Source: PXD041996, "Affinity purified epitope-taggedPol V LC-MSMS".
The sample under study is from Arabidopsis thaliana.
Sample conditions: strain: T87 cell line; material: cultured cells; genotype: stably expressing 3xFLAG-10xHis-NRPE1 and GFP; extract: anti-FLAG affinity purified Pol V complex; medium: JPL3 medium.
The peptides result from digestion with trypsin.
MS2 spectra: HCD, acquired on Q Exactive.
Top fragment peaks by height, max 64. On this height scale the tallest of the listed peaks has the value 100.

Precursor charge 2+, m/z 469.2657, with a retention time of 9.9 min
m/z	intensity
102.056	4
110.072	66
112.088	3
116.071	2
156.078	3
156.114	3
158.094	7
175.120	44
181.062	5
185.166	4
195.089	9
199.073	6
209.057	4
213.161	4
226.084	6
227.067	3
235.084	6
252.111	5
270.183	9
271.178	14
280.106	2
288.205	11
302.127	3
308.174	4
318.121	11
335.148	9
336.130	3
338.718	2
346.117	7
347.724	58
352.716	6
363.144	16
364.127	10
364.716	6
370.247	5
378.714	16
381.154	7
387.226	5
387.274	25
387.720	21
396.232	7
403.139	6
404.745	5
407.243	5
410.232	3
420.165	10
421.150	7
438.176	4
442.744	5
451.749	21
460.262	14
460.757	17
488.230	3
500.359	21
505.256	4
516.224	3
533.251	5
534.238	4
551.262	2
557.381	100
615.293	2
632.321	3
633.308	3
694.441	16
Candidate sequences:
- ENHGIVIR	0.40
- ENHGIVLR	0.40
- ENHGLVIR	0.20
Mass alone cannot separate the I and L versions.
Observed mass: 936.517 Da
Identified fragments for the leading candidate:
175.120,y1
288.205,y2
387.274,y3
500.359,y4
557.381,y5
694.441,y6
347.724,y6^2
404.745,y7^2
381.154,b3
438.176,b4
551.262,b5
158.094,y1-NH3
271.178,y2-NH3
370.247,y3-NH3
396.232,y7-NH3^2
226.084,b2-H2O
227.067,b2-NH3
363.144,b3-H2O
364.127,b3-NH3
420.165,b4-H2O
421.150,b4-NH3
533.251,b5-H2O
534.238,b5-NH3
632.321,b6-H2O
633.308,b6-NH3
102.056,a1
460.262,p-H2O^2
460.757,p-NH3^2
185.166,int IV-CO
195.089,int HG
213.161,int IV
252.111,int NH
270.183,int GIV
308.174,int HGI
407.243,int HGIV
110.072,imm(H)
112.088,imm(R-NH3)